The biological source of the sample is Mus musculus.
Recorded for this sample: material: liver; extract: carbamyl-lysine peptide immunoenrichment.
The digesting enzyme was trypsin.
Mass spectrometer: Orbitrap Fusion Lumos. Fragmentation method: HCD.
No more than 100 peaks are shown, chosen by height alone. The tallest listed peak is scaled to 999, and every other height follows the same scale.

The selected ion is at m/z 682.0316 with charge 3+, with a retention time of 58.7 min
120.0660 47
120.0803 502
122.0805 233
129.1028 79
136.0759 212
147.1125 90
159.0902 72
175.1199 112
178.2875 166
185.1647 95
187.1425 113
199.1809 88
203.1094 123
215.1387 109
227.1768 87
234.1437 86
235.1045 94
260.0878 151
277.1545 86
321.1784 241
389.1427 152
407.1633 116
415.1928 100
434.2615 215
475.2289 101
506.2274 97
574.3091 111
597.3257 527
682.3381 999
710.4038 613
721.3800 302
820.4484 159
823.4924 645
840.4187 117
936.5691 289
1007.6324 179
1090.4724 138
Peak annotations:
- y1 +K, 147.1125
- y2 +S, 234.1437
- y3 +S, 321.1784
- y4 +L, 434.2615
- y5 +Y, 597.3257
- y6 +I, 710.4038
- y7 +L, 823.4924
- y8 +I, 936.5691
- y9 +A, 1007.6324
- b3 +DGS, 260.0878
- b4 +F, 407.1633
- b5 +V, 506.2274
- y1-H2O, 129.1028
- b4-H2O, 389.1427
- internal LT-CO, 187.1425
- internal IL-CO, 199.1809
- internal LT, 215.1387
- internal IL, 227.1768
- internal IY, 277.1545
- imm(F), 120.0803
- imm(Y), 136.0759
Peptide call: DGSFVLTESTAILIYLSSK (confidence 0.99)
Matched intensity: 61% | Bonds covered: 12 of 18 | Protein match: Glutathione S-transferase theta-2 (Gstt2, Q61133) | Position in protein: 59-77 | Taxon: Mus musculus | Neutral mass: 2043.073 Da | Residues the ladder does not order: D1-S3, L6-T10